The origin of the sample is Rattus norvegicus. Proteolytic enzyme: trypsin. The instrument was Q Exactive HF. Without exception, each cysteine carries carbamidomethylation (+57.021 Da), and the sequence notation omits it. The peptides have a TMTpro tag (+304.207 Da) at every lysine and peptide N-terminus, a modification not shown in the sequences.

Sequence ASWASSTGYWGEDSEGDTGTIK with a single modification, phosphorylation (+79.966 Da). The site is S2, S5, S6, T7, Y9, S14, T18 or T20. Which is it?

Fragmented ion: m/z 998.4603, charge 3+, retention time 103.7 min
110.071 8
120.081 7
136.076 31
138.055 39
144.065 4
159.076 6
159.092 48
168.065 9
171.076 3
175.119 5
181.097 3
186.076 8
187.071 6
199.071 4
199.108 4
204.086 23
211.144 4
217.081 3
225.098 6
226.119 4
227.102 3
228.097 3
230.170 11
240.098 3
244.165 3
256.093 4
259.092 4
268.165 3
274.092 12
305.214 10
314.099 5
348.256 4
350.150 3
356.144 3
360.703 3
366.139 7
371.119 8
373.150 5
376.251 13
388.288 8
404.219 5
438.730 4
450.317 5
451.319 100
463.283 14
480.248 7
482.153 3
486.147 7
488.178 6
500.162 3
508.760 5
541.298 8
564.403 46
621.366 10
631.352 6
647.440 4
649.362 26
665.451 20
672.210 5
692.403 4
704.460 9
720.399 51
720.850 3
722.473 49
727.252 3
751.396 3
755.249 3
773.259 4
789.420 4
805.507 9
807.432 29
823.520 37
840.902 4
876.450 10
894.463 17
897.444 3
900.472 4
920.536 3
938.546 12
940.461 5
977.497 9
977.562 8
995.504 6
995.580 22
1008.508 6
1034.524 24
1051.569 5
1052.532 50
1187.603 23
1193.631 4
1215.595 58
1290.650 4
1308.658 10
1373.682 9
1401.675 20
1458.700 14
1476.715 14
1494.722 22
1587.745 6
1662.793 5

The site is S14, that is, ASWASSTGYWGEDS[Phospho]EGDTGTIK. Putting the modification on S14 matches y_5 at 823.520 and y_6 at 938.546; putting it on T18 does not. The ion evidence from b_9 at 1215.595, b_10 at 1401.675 and b_11 at 1458.700 matches a modified S14 and not a modification on Y9. The observation of y_3 at 665.451, y_4 at 722.473 and y_5 at 823.520 is consistent with S14 and inconsistent with T20.

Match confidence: secure
Annotation: Y immonium (136.076), AS internal (159.076), W immonium (159.092), GE internal (187.071), DT-H2O internal (199.071), DT internal (217.081), tag ion (305.214), a_1 (348.256), YW internal (350.150), WGE internal (373.150), b_1 (376.251), y_1 (451.319), b_2 (463.283), WGED internal (488.178), y_2 (564.403), a_3 (621.366), b_3-H2O (631.352), y_3-H2O (647.440), b_3 (649.362), y_3 (665.451), a_4 (692.403), y_4-H2O (704.460), b_4 (720.399), y_4 (722.473), b_5-H2O (789.420), y_5-H2O (805.507), b_5 (807.432), y_5 (823.520), y_13-H3PO4++ (840.902), b_6-H2O (876.450), b_6 (894.463), y_6-H2O (920.536), y_6 (938.546), b_7-H2O (977.497), y_7-H2O (977.562), b_7 (995.504), b_8-H2O (1034.524), b_8 (1052.532), a_9 (1187.603), y_9-H3PO4 (1193.631), b_9 (1215.595), y_10-H3PO4 (1308.658), a_10 (1373.682), b_10 (1401.675), b_11 (1458.700), y_12-H3PO4 (1494.722), b_12 (1587.745)